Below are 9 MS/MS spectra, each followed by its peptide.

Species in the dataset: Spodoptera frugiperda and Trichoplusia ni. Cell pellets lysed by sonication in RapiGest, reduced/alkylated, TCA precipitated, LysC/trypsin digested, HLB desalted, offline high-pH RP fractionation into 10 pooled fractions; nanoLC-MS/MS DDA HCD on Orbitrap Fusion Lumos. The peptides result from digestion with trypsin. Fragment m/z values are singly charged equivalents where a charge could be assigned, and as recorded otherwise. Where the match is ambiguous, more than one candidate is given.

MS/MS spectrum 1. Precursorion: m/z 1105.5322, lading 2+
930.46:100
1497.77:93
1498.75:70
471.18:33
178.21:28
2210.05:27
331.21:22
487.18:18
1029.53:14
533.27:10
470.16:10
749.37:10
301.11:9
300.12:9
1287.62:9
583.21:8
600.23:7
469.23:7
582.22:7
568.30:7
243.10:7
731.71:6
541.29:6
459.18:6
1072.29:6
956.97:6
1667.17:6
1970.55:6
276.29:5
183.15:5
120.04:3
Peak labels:
331.21: y3
533.27: y5
930.46: y9
1029.53: y10
1287.62: y12
1497.77: y14
749.37: y14^2+
243.10: b2
300.12: b3
471.18: b5
600.23: b6
582.22: b6-H2O
583.21: b6-NH3
2210.05: precursor
301.11: int EGN
469.23: int PIEE
568.30: int PIEEV
Best match: (+42.01)-AEGNGEIPIEEVPGKDSDVGR, high, 99%

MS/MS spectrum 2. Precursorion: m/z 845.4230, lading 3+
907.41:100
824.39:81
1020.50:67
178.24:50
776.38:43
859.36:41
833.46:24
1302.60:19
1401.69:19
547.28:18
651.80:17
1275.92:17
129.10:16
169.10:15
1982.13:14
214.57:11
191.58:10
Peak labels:
547.28: y5
776.38: y7
907.41: y8
1020.50: y9
1302.60: b12
651.80: b12^2+
1401.69: b13
129.10: y1-H2O
Best match: ISDGEVKVEESEVIIMTQGEVDK, fairly high, 90%

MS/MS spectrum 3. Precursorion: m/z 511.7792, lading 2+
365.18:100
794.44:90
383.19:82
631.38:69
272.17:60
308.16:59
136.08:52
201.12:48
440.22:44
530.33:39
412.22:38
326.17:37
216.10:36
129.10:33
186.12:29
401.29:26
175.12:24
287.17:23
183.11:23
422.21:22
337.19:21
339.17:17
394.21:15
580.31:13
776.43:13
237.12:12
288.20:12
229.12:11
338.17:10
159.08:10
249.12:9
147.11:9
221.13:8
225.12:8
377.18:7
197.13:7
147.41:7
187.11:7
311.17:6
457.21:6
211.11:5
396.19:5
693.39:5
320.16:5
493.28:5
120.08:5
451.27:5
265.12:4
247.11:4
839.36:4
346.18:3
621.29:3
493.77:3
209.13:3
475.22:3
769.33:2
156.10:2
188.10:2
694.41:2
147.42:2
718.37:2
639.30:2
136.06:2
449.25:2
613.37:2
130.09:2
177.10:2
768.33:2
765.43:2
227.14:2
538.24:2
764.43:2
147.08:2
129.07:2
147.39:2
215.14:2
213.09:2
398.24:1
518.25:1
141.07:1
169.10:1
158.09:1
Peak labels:
175.12: y1
288.20: y2
401.29: y3
530.33: y4
631.38: y5
794.44: y6
229.12: b2
158.09: y1-NH3
613.37: y5-H2O
776.43: y6-H2O
211.11: b2-H2O
475.22: b4-H2O
201.12: a2
136.08: Y immonium
Best match: EVYTELLR, high, 99%

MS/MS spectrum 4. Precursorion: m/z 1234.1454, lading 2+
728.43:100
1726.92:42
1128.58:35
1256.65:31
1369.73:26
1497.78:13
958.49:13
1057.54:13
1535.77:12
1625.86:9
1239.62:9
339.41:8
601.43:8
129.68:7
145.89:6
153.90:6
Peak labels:
728.43: y6
958.49: y8
1057.54: y9
1128.58: y10
1256.65: y11
1369.73: y12
1497.78: y13
1625.86: y14
1726.92: y15
1239.62: y11-NH3
Best match: VDIWNITQQLQAVDDPTLLER, fairly high, 90%

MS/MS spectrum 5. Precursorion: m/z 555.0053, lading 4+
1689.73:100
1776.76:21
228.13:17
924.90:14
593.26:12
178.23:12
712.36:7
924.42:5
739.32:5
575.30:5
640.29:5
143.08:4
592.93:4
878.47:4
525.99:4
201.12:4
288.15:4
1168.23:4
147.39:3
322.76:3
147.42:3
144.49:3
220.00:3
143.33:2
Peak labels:
575.30: y5
288.15: y5^2+
712.36: y6
739.32: y12^2+
1689.73: y14
1776.76: y15
592.93: y15^3+
924.42: y16^2+
640.29: y17^3+
228.13: b2
143.08: int AA
Best match: VQAAASPDSDERYDHPAMTR, fairly high, 90%

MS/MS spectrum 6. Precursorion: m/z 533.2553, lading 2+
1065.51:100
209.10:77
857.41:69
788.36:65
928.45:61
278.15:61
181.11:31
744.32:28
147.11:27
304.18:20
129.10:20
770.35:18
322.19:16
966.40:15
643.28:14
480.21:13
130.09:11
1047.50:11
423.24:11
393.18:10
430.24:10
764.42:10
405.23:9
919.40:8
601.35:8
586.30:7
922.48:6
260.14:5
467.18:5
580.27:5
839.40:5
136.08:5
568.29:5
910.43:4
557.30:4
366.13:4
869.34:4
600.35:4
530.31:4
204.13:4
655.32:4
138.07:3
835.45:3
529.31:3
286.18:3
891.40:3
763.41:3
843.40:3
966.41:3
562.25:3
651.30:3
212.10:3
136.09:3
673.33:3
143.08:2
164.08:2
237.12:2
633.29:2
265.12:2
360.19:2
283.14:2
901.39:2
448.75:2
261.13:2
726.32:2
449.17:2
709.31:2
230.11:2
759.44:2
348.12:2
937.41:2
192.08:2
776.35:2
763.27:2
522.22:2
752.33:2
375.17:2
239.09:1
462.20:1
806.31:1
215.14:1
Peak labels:
147.11: y1
278.15: y2
393.18: y3
480.21: y4
643.28: y5
744.32: y6
857.41: y7
928.45: y8
209.10: b2
322.19: b3
423.24: b4
586.30: b5
673.33: b6
788.36: b7
919.40: b8
129.10: y1-H2O
130.09: y1-NH3
260.14: y2-H2O
261.13: y2-NH3
375.17: y3-H2O
462.20: y4-H2O
726.32: y6-H2O
839.40: y7-H2O
910.43: y8-H2O
304.18: b3-H2O
405.23: b4-H2O
568.29: b5-H2O
655.32: b6-H2O
770.35: b7-H2O
901.39: b8-H2O
181.11: a2
891.40: a8
1065.51: precursor
215.14: int LT
237.12: int TY-CO
265.12: int TY
286.18: int ALT
348.12: int YSD-H2O
366.13: int YSD
467.18: int TYSD
136.08: Y immonium
Best match: HALTYSDMK, high, 99%

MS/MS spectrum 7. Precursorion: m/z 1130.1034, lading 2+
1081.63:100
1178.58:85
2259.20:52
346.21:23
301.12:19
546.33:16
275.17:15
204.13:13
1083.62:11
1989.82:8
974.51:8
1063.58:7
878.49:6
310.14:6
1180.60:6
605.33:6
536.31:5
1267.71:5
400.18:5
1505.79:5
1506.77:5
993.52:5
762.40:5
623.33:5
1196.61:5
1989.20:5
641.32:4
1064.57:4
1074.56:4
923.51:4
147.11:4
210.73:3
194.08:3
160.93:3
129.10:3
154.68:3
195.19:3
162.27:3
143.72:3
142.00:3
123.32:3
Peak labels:
147.11: y1
204.13: y2
275.17: y3
346.21: y4
546.33: y6
1081.63: y11
1267.71: y13
1505.79: y15
301.12: b3
400.18: b4
641.32: b6
1178.58: b11
129.10: y1-H2O
623.33: b6-H2O
974.51: b9-H2O
2259.20: precursor
Best match: ANDVQLLTHADPPDLLSIAAGK, high, 99%

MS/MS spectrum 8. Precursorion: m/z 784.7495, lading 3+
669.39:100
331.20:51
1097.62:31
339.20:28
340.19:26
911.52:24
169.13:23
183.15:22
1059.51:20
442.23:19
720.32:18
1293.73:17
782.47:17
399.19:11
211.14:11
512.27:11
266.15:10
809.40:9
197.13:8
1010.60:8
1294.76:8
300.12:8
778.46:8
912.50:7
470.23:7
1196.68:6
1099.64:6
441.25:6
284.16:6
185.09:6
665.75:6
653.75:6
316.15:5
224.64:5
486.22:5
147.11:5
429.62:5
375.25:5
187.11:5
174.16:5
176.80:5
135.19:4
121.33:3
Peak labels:
147.11: y1
331.20: y3
669.39: y6
782.47: y7
911.52: y8
1097.62: y10
1196.68: y11
1293.73: y12
720.32: b7
441.25: y4-H2O
442.23: y4-NH3
169.13: int PV-CO
183.15: int PL-CO
185.09: int SP
187.11: int VS
197.13: int PV
211.14: int PL
266.15: int PVS-H2O
284.16: int PVS
300.12: int PSD
339.20: int PIQ
399.19: int PSDV
512.27: int PVSVE
Best match: YSPSDVAPLEPVSVEIPIQPSK, fairly high, 90%

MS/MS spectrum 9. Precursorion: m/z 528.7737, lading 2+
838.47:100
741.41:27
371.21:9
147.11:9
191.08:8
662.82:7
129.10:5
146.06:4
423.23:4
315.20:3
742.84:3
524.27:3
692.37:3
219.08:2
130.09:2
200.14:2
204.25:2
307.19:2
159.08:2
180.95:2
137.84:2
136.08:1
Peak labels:
147.11: y1
315.20: y3
741.41: y7
371.21: y7^2+
838.47: y8
219.08: b2
129.10: y1-H2O
130.09: y1-NH3
200.14: y2-H2O
191.08: a2
423.23: int PPLD
524.27: int PPLDT
Best match: MSPPLDTPAK, fairly high, 90%